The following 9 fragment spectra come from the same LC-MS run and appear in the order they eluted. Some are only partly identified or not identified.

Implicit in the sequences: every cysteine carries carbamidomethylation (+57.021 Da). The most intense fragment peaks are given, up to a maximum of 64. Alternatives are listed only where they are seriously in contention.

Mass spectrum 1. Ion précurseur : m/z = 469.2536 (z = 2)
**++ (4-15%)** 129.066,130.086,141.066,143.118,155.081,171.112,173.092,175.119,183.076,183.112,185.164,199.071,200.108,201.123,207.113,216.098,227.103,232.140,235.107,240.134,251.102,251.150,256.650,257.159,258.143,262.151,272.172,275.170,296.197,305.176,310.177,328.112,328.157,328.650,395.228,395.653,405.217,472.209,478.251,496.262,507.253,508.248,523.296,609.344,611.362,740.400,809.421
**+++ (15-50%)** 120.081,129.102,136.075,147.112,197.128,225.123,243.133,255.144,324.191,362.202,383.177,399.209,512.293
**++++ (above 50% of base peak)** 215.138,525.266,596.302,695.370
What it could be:
#1 ELVAYSQK: confident
Modified residues: none
Intensity explained: 60%
Ions assigned: y1 = 147.11 | y2 = 275.17 | y3 = 362.20 | y4 = 525.27 | y5 = 596.30 | y6 = 695.37 | b2 = 243.13 | y1-H2O = 129.10 | y1-NH3 = 130.09 | y2-H2O = 257.16 | y2-NH3 = 258.14 | y4-H2O = 507.25 | b2-H2O = 225.12 | b3-H2O = 324.19 | b4-H2O = 395.23 | a2 = 215.14 | int VA-CO = 143.12 | int VA = 171.11 | int AY-CO = 207.11 | int SQ = 216.10 | int AY = 235.11 | int YS = 251.10 | immonium Y = 136.08

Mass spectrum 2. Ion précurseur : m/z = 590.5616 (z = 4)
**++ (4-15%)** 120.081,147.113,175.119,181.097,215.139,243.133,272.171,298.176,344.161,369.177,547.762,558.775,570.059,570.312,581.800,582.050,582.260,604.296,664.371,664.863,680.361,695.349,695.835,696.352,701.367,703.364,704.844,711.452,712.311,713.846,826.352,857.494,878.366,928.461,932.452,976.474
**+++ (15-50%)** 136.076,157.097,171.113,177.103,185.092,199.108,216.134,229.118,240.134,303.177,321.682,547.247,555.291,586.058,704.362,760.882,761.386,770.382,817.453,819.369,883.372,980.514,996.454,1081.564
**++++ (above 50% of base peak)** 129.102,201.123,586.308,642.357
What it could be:
#1 EKEIEM[Oxidation]QKEDLLSKPEQIR: tentative
Ions assigned: y1 = 175.12 | y5 = 642.36 | y5 2+ = 321.68 | y7 = 857.49 | y11 2+ = 664.37 | y17 3+ = 701.37 | b2-H2O = 240.13 | b3-H2O = 369.18 | b3-H2O 2+ = 185.09 | parent-H2O 4+ = 586.06 | parent-NH3 4+ = 586.31

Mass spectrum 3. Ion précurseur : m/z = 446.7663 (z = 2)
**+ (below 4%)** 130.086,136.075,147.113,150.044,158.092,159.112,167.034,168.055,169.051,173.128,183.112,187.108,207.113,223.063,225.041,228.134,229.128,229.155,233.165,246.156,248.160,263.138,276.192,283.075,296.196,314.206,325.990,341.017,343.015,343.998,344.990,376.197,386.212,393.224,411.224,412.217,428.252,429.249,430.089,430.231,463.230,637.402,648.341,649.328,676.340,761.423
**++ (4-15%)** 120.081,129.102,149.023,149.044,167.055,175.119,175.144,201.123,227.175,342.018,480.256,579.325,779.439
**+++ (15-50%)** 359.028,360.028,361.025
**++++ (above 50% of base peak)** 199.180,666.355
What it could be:
#1 IISVSFAR: confident
Modified residues: none
Intensity explained: 56%
Ions assigned: y1 = 175.12 | y2 = 246.16 | y3 = 393.22 | y4 = 480.26 | y5 = 579.33 | y6 = 666.36 | y7 = 779.44 | b2 = 227.18 | b3 = 314.21 | y1-NH3 = 158.09 | y2-NH3 = 229.13 | y3-NH3 = 376.20 | y4-NH3 = 463.23 | y6-H2O = 648.34 | y6-NH3 = 649.33 | y7-H2O = 761.42 | b3-H2O = 296.20 | a2 = 199.18 | int SV-CO = 159.11 | int IS-CO = 173.13 | int IS-H2O = 183.11 | int SV = 187.11 | int IS = 201.12 | immonium F = 120.08

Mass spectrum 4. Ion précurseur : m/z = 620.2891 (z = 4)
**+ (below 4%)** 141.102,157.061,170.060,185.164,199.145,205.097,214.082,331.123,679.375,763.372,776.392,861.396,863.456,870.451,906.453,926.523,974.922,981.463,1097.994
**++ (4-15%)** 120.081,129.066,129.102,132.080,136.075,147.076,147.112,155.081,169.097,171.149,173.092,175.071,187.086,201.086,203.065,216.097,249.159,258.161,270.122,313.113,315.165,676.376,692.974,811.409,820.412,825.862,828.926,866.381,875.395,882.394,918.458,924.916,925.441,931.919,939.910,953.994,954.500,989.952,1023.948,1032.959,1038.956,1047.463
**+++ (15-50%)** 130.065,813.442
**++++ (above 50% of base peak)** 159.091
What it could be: unassigned

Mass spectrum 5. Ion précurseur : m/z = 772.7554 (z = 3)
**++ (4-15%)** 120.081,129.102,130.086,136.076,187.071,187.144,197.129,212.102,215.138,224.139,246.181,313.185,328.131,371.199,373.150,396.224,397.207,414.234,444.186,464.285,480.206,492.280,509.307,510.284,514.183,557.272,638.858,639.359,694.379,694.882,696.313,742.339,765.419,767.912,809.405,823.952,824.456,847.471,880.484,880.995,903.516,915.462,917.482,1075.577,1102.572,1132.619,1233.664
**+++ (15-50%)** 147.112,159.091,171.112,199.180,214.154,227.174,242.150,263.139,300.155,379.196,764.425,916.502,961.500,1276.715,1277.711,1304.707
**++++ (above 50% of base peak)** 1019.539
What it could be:
#1 LGEWALLEQPYIKDDSVLVK: fairly confident
Modified residues: none
Intensity explained: 29%
Ions assigned: y1 = 147.11 | y2 = 246.18 | y8 = 903.52 | y11 = 1276.72 | y11 2+ = 638.86 | y14 2+ = 823.95 | y15 2+ = 880.48 | b2 = 171.11 | b3 = 300.16 | b5 = 557.27 | y1-H2O = 129.10 | y1-NH3 = 130.09 | y12-NH3 2+ = 694.38 | b7-H2O = 765.42 | int GEW = 373.15 | int GEWA = 444.19 | immonium Y = 136.08 | immonium W = 159.09 | y11 2+ iso1 = 639.36 | y12-NH3 2+ iso1 = 694.88 | y14 2+ iso1 = 824.46

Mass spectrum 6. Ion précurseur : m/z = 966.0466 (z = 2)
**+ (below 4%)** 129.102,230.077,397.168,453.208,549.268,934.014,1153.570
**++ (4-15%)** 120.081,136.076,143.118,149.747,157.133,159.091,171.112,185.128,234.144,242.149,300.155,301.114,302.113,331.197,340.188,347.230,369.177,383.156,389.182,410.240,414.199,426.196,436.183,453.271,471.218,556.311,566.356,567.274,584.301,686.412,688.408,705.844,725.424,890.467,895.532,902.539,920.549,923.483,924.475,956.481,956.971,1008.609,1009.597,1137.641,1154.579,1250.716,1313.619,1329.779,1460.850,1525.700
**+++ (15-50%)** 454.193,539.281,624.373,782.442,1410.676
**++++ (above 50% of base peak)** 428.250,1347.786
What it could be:
#1 GLANDLPLELIGTPVPPSK: confident
Modified residues: none
Intensity explained: 67%
Ions assigned: y2 = 234.14 | y3 = 331.20 | y4 = 428.25 | y6 = 624.37 | y7 = 725.42 | y8 = 782.44 | y9 = 895.53 | y10 = 1008.61 | y11 = 1137.64 | y12 = 1250.72 | y13 = 1347.79 | y14 = 1460.85 | b2 = 171.11 | b3 = 242.15 | b5 = 471.22 | b6 = 584.30 | b9 = 923.48 | y1-H2O = 129.10 | y4-H2O = 410.24 | y13-H2O = 1329.78 | b5-H2O = 453.21 | b5-NH3 = 454.19 | b6-NH3 = 567.27 | a2 = 143.12 | a6 = 556.31 | int LA-CO = 157.13 | int LA = 185.13 | int ND = 230.08 | int AND = 301.11 | int PLE = 340.19 | int LAND = 414.20 | int LPLE = 453.27 | int PLELI = 566.36

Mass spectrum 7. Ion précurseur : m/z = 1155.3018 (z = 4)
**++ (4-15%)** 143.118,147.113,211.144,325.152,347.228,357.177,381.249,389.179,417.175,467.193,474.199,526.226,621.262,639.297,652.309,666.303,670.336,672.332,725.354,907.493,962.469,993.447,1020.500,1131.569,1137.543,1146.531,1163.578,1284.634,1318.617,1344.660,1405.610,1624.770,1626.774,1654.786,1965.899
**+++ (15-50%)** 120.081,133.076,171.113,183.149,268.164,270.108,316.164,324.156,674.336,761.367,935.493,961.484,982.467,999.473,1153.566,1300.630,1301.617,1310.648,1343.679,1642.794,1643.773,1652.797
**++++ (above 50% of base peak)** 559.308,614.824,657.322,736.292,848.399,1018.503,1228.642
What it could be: no peptide assigned

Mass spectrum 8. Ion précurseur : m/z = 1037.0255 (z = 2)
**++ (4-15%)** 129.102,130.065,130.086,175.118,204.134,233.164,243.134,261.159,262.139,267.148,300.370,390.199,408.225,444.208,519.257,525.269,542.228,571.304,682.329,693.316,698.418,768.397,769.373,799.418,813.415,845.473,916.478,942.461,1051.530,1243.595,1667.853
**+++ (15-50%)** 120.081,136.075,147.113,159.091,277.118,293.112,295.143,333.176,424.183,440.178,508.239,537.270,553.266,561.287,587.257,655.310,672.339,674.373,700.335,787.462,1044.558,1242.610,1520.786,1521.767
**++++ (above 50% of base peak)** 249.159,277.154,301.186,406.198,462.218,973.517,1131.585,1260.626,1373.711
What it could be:
#1 LYEFFLESAGEILVEADK: confident
Modified residues: none
Intensity explained: 81%
Ions assigned: y1 = 147.11 | y2 = 262.14 | y3 = 333.18 | y4 = 462.22 | y5 = 561.29 | y6 = 674.37 | y7 = 787.46 | y9 = 973.52 | y10 = 1044.56 | y11 = 1131.59 | y12 = 1260.63 | y13 = 1373.71 | y14 = 1520.79 | y15 = 1667.85 | b2 = 277.15 | b3 = 406.20 | b4 = 553.27 | b5 = 700.34 | b6 = 813.42 | b7 = 942.46 | y1-H2O = 129.10 | y1-NH3 = 130.09 | y4-H2O = 444.21 | y12-H2O = 1242.61 | y12-NH3 = 1243.60 | b5-H2O = 682.33 | a2 = 249.16 | a4 = 525.27 | a5 = 672.34 | int FL-CO = 233.16 | int LE = 243.13 | int FL = 261.16 | int FF-CO = 267.15 | int EF = 277.12 | int YE = 293.11 | int FF = 295.14 | int FLE = 390.20 | int FFL = 408.23 | int EFF = 424.18 | int YEF = 440.18 | int EFFL = 537.27 | immonium F = 120.08 | immonium Y = 136.08

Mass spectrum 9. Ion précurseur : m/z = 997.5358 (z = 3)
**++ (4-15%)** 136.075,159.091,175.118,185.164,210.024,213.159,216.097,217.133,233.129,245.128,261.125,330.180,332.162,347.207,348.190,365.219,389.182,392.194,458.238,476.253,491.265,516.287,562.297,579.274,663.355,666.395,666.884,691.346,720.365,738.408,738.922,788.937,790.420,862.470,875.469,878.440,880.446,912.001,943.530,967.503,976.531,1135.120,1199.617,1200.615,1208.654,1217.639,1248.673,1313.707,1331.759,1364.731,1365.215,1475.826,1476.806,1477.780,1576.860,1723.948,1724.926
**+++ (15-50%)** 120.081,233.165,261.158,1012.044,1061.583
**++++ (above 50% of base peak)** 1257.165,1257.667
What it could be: no confident match

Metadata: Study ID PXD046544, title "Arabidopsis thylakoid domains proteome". The analysed material came from Arabidopsis thaliana. Sample details: strain: Col-0; genotype: wild type; material: thylakoid stroma lamellae fraction. Digestion was done with trypsin. Which instrument and fragmentation? Q Exactive and HCD.